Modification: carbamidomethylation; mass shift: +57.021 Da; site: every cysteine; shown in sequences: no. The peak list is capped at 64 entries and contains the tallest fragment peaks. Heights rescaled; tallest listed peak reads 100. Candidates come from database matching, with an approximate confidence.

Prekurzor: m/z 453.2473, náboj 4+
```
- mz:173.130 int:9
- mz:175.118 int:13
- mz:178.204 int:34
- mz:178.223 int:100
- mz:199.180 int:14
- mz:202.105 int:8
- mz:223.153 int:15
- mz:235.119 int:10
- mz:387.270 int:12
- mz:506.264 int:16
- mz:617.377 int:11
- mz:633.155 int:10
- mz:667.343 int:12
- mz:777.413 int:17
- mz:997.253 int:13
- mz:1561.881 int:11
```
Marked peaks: y1 +R 175.12 | y3 +IV 387.27 | y5 +MV 617.38 | y6 +C 777.41 | y8^2 +PH 506.26 | a2 199.18
Possible identities:
  ILCK[GG]GLPHCMVIVR, probability 0.90
Chemical formula: C78H136N24O19S3 | Theoretical neutral mass: 1808.9576 Da | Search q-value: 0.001 | Protein: F-box/LRR-repeat protein 12 (FBXL12, Q9NXK8) | Protein positions: 302-315 | Organism: Homo sapiens | Measured neutral mass: 1808.960 Da | Order not shown by the fragments: I1-L6, P7-H8, M10-V11, I12-V13

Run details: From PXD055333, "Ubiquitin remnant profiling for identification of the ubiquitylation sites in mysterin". The sample comes from Homo sapiens. Experimental condition: strain: HEK293T; material: cells; genotype: mysterin wild type overexpression; extract: K-ε-GG ubiquitin remnant peptide enrichment. Proteolysis was carried out with trypsin. Instrument used: Orbitrap Fusion Lumos. Fragmentation used: HCD.